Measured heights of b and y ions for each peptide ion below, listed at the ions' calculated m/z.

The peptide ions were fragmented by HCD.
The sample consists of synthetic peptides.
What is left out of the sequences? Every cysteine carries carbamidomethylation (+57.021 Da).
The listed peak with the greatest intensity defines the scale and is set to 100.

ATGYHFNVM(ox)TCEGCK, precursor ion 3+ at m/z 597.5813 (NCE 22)
147.113 4 y1
173.092 17 b2
327.123 2 y5^2+
364.165 9 y3
377.647 7 y6^2+
396.177 4 b7^2+
445.711 13 b8^2+
451.164 16 y7^2+
493.208 7 y4
500.698 11 y8^2+
519.229 24 b9^2+
530.236 1 b5
653.238 18 y5
699.784 5 y11^2+
754.286 53 y6
781.315 3 y12^2+
791.347 14 b7
809.826 100 y13^2+
822.816 1 b14^2+
860.350 21 y14^2+
890.416 23 b8
901.321 17 y7
1037.451 5 b9
1138.499 2 b10

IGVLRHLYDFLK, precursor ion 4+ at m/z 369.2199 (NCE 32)
147.113 100 y1
171.113 6 b2
260.197 50 y2
270.187 9 b5^2+
338.716 50 b6^2+
395.258 2 b7^2+
407.265 43 y3
435.256 6 y10^3+
454.263 11 y11^3+
468.253 3 y7^2+
522.292 34 y4
534.303 10 b9^2+
539.366 9 b5
546.303 11 y8^2+
602.846 35 y9^2+
652.380 2 y10^2+
676.425 46 b6
685.356 53 y5
789.509 3 b7
798.440 65 y6
935.499 3 y7

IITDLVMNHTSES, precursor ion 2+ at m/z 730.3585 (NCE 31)
106.050 5 y1
227.175 100 b2
235.092 3 y2
322.124 2 y3
328.223 14 b3
423.172 3 y4
443.250 50 b4
556.334 13 b5
560.231 35 y5
655.403 5 b6
674.274 31 y6
805.315 56 y7
900.486 2 b8
904.383 46 y8
1017.467 19 y9
1037.545 2 b9
1132.494 19 y10
1225.625 2 b11
1233.542 84 y11
1346.626 6 y12

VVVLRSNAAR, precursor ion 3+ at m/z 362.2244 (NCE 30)
175.119 21 y1
199.144 9 b2
317.193 1 y3
337.688 2 y6^2+
394.230 16 y7^2+
431.236 1 y4
443.764 100 y8^2+
493.299 51 y9^2+
518.268 7 y5

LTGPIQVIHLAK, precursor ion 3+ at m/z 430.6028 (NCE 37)
147.113 43 y1
215.139 34 b2
218.150 49 y2
234.650 6 y4^2+
291.192 1 y5^2+
331.234 57 y3
369.213 12 b4
404.756 3 y7^2+
468.293 100 y4
482.297 3 b5
509.824 9 y9^2+
538.335 4 y10^2+
581.377 55 y5
680.445 49 y6
808.504 48 y7
921.588 25 y8
1018.641 3 y9

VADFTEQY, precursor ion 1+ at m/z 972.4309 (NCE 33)
171.113 16 b2
182.081 17 y1
286.140 100 b3
310.140 26 y2
433.208 11 b4
439.182 3 y3
534.256 15 b5
540.230 3 y4
663.298 11 b6
791.357 4 b7

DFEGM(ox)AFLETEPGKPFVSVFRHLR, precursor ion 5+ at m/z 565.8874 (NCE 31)
175.119 9 y1
263.103 12 b2
288.203 2 y2
392.145 3 b3
419.912 3 y10^3+
425.262 2 y3
449.167 6 b4
457.770 2 y7^2+
462.610 2 y11^3+
507.304 4 y8^2+
513.968 64 y13^3+
556.983 2 y14^3+
580.838 4 y9^2+
590.665 10 y15^3+
596.202 10 b5
629.364 83 y10^2+
633.679 21 y16^3+
667.239 18 b6
671.374 25 y17^3+
693.412 5 y11^2+
720.397 4 y18^3+
721.923 15 y12^2+
744.076 2 y19^3+
770.449 100 y13^2+
814.308 6 b7
834.970 9 y14^2+
885.494 16 y15^2+
950.015 6 y16^2+

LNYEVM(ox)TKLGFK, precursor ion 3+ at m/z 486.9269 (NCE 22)
147.113 2 y1
228.134 24 b2
351.203 1 y3
391.198 1 b3
420.736 4 y7^2+
464.287 2 y4
470.270 20 y8^2+
534.792 14 y9^2+
616.323 100 y10^2+
673.345 49 y11^2+
693.429 2 y6
840.465 2 y7
939.533 2 y8

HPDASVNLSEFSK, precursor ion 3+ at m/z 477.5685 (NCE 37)
147.113 49 y1
234.145 93 y2
235.119 100 b2
350.146 14 b3
381.213 61 y3
421.183 34 b4
508.215 96 b5
510.256 30 y4
597.288 96 y5
607.283 20 b6
710.372 20 y6
721.326 29 b7
824.415 25 y7

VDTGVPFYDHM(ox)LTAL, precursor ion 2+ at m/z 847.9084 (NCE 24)
203.139 4 y2
215.103 4 b2
304.187 3 y3
316.150 5 b3
373.172 48 b4
472.240 51 b5
612.292 22 y10^2+
661.826 2 y11^2+
701.365 4 y6
716.361 2 b7
740.861 2 y13^2+
746.842 4 b13^2+
782.361 4 b14^2+
816.392 3 y7
979.455 4 y8
1126.524 2 y9
1223.577 100 y10
1322.645 1 y11
1379.666 2 y12
1391.630 3 b12

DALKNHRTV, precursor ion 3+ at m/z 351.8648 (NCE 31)
110.071 5 imm(H)
118.086 2 y1
187.071 10 b2
219.134 4 y2
256.651 8 y4^2+
313.672 8 y5^2+
375.235 21 y3
377.720 40 y6^2+
418.230 4 b7^2+
434.262 27 y7^2+
469.780 7 y8^2+
512.294 46 y4
626.337 100 y5
754.432 21 y6

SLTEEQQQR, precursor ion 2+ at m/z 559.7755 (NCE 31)
175.119 12 y1
201.123 35 b2
302.171 10 b3
303.178 11 y2
431.236 17 y3
459.717 8 y7^2+
559.295 38 y4
688.337 64 y5
817.380 47 y6
918.428 100 y7

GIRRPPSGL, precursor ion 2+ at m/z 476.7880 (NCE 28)
132.102 27 y1
171.113 20 b2
189.123 47 y2
327.214 20 b3
373.208 13 y4
382.730 13 b7^2+
391.735 13 y7^2+
411.241 20 b8^2+
470.261 100 y5
483.315 40 b4
626.362 40 y6

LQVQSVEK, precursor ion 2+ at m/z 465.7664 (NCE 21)
147.113 3 y1
242.150 48 b2
276.155 3 y2
341.218 6 b3
375.224 1 y3
409.224 7 y7^2+
462.256 8 y4
469.277 1 b4
590.314 18 y5
689.383 100 y6
817.441 12 y7